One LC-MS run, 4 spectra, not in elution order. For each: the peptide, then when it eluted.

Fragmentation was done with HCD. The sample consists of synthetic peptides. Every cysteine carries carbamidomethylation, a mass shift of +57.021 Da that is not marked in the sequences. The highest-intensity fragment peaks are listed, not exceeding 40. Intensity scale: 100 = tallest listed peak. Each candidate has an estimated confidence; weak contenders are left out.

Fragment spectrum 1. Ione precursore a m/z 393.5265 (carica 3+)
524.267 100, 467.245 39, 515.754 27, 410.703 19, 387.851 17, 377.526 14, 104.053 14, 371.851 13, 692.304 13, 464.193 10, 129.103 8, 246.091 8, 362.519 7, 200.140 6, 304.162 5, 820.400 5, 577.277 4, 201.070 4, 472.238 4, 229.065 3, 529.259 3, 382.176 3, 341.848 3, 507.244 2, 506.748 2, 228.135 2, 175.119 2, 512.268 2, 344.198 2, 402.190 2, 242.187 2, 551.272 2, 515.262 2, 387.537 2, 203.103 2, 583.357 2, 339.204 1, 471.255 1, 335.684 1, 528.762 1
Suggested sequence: MNLKDLCER (99%)
Ions assigned: 104.05 = Imm-M; 175.12 = y1; 200.14 = int NL-CO; 228.14 = int NL; 229.07 = b2-NH3; 242.19 = int LK; 246.09 = b2; 304.16 = y2; 387.85 = precursor-NH3^3; 402.19 = y6-NH3^2; 410.70 = y6^2; 464.19 = y3; 467.25 = y7^2; 471.26 = int NLKD; 515.26 = y8-H2O^2; 515.75 = y8-NH3^2; 524.27 = y8^2; 577.28 = y4; 692.30 = y5; 820.40 = y6
Elution time: 28.4 minutes

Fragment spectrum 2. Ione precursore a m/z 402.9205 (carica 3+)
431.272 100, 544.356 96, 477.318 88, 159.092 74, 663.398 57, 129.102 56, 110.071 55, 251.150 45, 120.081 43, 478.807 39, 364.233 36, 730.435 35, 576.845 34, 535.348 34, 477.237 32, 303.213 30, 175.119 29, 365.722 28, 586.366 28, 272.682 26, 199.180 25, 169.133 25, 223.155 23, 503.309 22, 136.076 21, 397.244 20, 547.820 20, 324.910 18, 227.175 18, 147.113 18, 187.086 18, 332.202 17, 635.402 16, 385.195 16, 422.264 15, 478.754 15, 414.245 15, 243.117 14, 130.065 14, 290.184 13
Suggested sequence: HLLLWLQKR (99%)
Ions assigned: 110.07 = Imm-H; 159.09 = Imm-W; 175.12 = y1; 199.18 = int LL-CO; 223.16 = a2; 227.18 = int LL; 251.15 = b2; 272.68 = y4^2; 303.21 = y2; 332.20 = b5^2; 364.23 = b3; 365.72 = y5^2; 397.24 = precursor-NH3^3; 414.25 = y3-NH3; 422.26 = y6^2; 431.27 = y3; 477.32 = b4; 478.81 = y7^2; 535.35 = y8^2; 544.36 = y4; 635.40 = a5; 663.40 = b5; 730.44 = y5
Elution time: 36.7 minutes

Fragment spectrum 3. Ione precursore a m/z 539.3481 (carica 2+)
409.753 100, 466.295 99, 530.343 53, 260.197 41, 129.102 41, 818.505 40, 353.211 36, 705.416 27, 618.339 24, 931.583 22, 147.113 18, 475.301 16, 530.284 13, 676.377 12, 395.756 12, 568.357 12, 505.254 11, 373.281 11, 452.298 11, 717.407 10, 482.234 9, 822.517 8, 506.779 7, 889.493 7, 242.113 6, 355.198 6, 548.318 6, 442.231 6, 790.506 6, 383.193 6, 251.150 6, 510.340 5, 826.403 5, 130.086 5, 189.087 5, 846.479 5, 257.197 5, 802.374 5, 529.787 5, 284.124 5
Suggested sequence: VRAIQHLLK (99%)
Ions assigned: 129.10 = y1-H2O; 130.09 = y1-NH3; 147.11 = y1; 251.15 = int HL; 260.20 = y2; 353.21 = b6^2; 373.28 = y3; 409.75 = b7^2; 466.30 = b8^2; 510.34 = y4; 530.34 = precursor-H2O^2; 568.36 = b5; 705.42 = b6; 790.51 = a7; 818.51 = b7; 822.52 = y7; 931.58 = b8
Elution time: 22.1 minutes

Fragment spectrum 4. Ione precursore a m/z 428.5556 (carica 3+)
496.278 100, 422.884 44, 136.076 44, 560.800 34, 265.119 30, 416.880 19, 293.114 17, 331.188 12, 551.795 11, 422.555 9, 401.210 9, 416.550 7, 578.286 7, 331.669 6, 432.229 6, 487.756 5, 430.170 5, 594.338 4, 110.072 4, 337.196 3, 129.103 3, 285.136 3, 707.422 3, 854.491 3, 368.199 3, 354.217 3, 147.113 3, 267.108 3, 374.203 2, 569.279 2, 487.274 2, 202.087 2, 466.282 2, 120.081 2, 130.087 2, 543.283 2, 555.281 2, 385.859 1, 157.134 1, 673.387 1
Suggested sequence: YEHFLQRYK (99%)
Ions assigned: 110.07 = Imm-H; 120.08 = Imm-F; 129.10 = y1-H2O; 130.09 = y1-NH3; 136.08 = Imm-Y; 147.11 = y1; 265.12 = a2; 267.11 = int EH; 285.14 = int HF; 293.11 = b2; 331.19 = y7^3; 354.22 = y5^2; 374.20 = y8^3; 422.56 = precursor-H2O^3; 422.88 = precursor-NH3^3; 430.17 = b3; 466.28 = y3; 496.28 = y7^2; 551.80 = y8-H2O^2; 560.80 = y8^2; 569.28 = b8^2; 594.34 = y4; 707.42 = y5; 854.49 = y6
Elution time: 21.8 minutes